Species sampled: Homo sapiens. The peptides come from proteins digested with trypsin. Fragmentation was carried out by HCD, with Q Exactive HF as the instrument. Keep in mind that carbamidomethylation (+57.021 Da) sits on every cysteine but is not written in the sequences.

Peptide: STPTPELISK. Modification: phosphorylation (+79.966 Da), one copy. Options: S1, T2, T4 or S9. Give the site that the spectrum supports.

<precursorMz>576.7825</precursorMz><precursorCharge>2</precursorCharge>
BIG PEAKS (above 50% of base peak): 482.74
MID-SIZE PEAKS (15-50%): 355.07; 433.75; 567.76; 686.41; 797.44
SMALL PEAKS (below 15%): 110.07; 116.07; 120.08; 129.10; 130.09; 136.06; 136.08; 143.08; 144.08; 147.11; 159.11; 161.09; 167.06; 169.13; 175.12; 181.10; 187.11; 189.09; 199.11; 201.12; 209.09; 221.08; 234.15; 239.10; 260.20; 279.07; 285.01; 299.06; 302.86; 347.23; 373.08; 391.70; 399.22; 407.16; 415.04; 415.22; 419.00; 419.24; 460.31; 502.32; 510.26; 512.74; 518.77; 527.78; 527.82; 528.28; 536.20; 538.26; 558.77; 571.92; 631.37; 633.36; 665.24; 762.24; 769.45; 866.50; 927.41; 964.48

The site of modification is T4; the peptide is STPT[+79.9663]PELISK. Checked against b2 at 189.09, y8 2+ at 482.74 and y8 at 964.48: T4 fits, no fit for T2. Compatible with b2 at 189.09, y8 2+ at 482.74 and y8 at 964.48: T4. Not compatible: S1. Agreement with y2 at 234.15, y4 at 460.31 and y6 at 686.41 is found for T4 but not for S9.

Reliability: 0.99
Annotation:
m/z 147.11: y1
m/z 234.15: y2
m/z 347.23: y3
m/z 460.31: y4
m/z 686.41: y6
m/z 964.48: y8
m/z 482.74: y8 2+
m/z 189.09: b2
m/z 129.10: y1-H2O
m/z 130.09: y1-NH3
m/z 769.45: y7-H3PO4
m/z 866.50: y8-H3PO4
m/z 433.75: y8-H3PO4 2+
m/z 161.09: a2
m/z 181.10: int. TP-H2O
m/z 199.11: int. TP
m/z 201.12: int. IS
m/z 279.07: int. PT[+79.9663]